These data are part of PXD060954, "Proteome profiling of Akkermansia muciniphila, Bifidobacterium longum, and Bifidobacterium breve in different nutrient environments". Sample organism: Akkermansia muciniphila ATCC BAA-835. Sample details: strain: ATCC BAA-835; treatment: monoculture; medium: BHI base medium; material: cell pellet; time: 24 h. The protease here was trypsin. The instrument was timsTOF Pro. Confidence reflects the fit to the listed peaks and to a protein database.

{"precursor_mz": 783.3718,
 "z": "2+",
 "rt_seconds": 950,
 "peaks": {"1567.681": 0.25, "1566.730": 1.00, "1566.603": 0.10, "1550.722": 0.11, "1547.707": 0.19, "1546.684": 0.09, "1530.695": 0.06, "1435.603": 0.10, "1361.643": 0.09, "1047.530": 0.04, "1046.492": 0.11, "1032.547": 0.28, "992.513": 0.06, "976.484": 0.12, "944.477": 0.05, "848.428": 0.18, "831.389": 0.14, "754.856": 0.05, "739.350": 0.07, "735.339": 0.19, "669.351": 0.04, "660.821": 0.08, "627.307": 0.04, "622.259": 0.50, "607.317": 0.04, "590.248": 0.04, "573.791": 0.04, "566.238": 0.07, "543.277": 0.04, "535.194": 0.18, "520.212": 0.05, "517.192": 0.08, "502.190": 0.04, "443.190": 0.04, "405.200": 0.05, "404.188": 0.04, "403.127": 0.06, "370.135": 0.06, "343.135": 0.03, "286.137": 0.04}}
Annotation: {"622.259": "y5", "735.339": "y6", "848.428": "y7", "831.389": "b9", "976.484": "y8", "1361.643": "y13", "405.200": "y3", "754.856": "y14++", "944.477": "b10", "1047.530": "y9", "590.248": "b7", "404.188": "b5"}
Peptide call: GFAGADAQLIGC(cam)ETR (99%)
Precursor error: -0.9 ppm
Cleavages seen: 9 of 14
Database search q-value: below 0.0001
Taxon: Akkermansia muciniphila